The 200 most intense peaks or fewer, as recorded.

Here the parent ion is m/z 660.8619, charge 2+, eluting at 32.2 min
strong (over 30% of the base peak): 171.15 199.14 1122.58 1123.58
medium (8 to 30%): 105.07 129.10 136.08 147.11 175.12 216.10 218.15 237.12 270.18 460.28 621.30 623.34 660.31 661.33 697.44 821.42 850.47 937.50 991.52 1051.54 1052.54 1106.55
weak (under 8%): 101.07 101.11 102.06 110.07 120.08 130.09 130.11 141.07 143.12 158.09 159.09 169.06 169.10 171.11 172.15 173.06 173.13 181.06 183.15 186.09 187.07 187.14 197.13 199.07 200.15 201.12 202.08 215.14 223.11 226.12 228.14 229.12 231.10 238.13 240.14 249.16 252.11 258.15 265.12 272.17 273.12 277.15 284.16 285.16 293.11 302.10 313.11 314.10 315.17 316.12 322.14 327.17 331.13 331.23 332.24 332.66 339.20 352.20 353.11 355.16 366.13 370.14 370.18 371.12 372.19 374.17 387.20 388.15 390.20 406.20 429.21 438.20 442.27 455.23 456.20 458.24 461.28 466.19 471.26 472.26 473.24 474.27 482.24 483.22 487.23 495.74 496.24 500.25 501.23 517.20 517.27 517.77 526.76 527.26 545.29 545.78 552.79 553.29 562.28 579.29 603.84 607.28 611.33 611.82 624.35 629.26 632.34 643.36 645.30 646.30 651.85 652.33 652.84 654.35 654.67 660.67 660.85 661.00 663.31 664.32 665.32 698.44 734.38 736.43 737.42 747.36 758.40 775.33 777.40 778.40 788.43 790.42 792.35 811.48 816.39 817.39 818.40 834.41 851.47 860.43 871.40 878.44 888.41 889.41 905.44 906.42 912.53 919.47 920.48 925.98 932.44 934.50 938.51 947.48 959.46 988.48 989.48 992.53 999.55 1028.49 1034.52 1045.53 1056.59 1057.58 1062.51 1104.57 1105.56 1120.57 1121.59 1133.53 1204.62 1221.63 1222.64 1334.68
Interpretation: VVANSNIYEIAK
ID confidence: confident
PTMs: none
Elemental formula: C59H97N15O19
Precursor mass error: +0.6 ppm
Intensity explained: 54%
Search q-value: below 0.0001
From protein: Cation:dicarboxylase symporter family transporter (GPY51_20555, A0A6L9JTX7)
Residues: 250-261
Organism: Photorhabdus laumondii
Observed mass: 1319.709 Da
Order not shown by the fragments: none
Fragment ions:
  101.11 K immonium
  102.06 E immonium
  129.10 y1-H2O
  130.09 y1-NH3
  130.11 y1-H2O+i
  136.08 Y immonium
  143.12 internal-VA-CO
  147.11 y1
  158.09 internal-AN-CO
  171.11 internal-VA
  171.15 a2
  172.15 a2+i
  186.09 internal-AN
  199.14 b2
  200.15 b2+i
  201.12 y2-NH3
  202.08 internal-NS
  218.15 y2
  228.14 internal-NI
  249.16 internal-IY-CO
  265.12 internal-YE-CO
  270.18 b3
  273.12 internal-ANS
  277.15 internal-IY
  285.16 internal-VAN
  293.11 internal-YE
  315.17 internal-SNI
  316.12 internal-NSN
  331.23 y3
  332.24 y3+i
  372.19 internal-VANS
  406.20 internal-IYE
  429.21 internal-NSNI
  442.27 y4-H2O
  460.28 y4
  461.28 y4+i
  471.26 b5
  517.27 y9-H2O^2
  517.77 y9-H2O^2+i
  552.79 y10-H2O^2
  553.29 y10-NH3^2
  611.33 y11^2
  623.34 y5
  624.35 y5+i
  736.43 y6
  737.42 y6+i
  850.47 y7
  851.47 y7+i
  920.48 y8-NH3
  937.50 y8
  938.51 y8+i
  1034.52 y9-NH3
  1051.54 y9
  1052.54 y9+i
  1104.57 y10-H2O
  1105.56 y10-NH3
  1122.58 y10
  1123.58 y10+i
  1204.62 y11-NH3

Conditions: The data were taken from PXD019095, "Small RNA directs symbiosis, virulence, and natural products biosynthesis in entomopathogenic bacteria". The analysed material came from Photorhabdus laumondii. Digestion: trypsin. MS instrument: Q Exactive.